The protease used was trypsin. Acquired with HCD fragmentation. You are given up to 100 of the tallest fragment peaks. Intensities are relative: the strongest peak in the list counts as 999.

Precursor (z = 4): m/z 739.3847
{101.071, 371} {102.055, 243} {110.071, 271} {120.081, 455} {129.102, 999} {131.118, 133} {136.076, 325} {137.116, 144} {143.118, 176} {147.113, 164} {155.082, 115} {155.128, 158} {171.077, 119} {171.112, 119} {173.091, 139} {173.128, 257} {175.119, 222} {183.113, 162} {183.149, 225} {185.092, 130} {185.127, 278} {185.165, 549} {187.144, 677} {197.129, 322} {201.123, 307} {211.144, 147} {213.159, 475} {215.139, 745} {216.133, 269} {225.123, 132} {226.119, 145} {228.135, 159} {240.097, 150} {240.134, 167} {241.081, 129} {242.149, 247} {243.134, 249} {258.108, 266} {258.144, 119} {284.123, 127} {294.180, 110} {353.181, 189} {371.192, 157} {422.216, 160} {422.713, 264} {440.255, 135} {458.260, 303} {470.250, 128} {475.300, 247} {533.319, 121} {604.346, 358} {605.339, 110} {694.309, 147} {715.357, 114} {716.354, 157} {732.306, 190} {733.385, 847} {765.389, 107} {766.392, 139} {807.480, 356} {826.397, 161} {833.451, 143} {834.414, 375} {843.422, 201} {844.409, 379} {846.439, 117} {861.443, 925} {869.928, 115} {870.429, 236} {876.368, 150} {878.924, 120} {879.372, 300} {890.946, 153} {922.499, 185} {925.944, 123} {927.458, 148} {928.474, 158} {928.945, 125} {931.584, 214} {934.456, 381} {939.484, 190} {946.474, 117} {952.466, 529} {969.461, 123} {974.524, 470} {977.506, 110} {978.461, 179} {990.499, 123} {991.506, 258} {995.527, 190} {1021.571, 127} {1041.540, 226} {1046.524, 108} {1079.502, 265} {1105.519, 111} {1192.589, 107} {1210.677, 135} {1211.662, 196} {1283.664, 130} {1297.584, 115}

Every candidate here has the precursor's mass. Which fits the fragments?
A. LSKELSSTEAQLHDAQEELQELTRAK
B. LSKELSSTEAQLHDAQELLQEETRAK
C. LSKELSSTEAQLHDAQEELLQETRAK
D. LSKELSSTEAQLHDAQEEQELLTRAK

Option B, LSKELSSTEAQLHDAQELLQEETRAK. Number of matched b and y ions: 12 for A, 16 for B, 13 for C and 12 for D.

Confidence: high, 99%
Peaks accounted for: 101.071 is Imm-Q; 102.055 is Imm-E; 110.071 is Imm-H; 129.102 is y1-H2O; 147.113 is y1; 173.128 is a2; 183.113 is b2-H2O; 201.123 is b2; 353.181 is int(QEL-H2O); 371.192 is int(QEL); 422.216 is y7-H2O++; 422.713 is y7-NH3++; 440.255 is b4-H2O; 458.260 is b4; 475.300 is y4; 604.346 is y5; 716.354 is y6-NH3; 733.385 is y6; 766.392 is y20+++; 834.414 is y14++; 843.422 is y7-H2O; 844.409 is y7-NH3; 861.443 is y7; 869.928 is b16++; 870.429 is b16++ isotope; 890.946 is y15++; 925.944 is b17-NH3++; 934.456 is b17++; 946.474 is y16-NH3++; 974.524 is y8; 990.499 is y17++; 1046.524 is b10; 1192.589 is y21++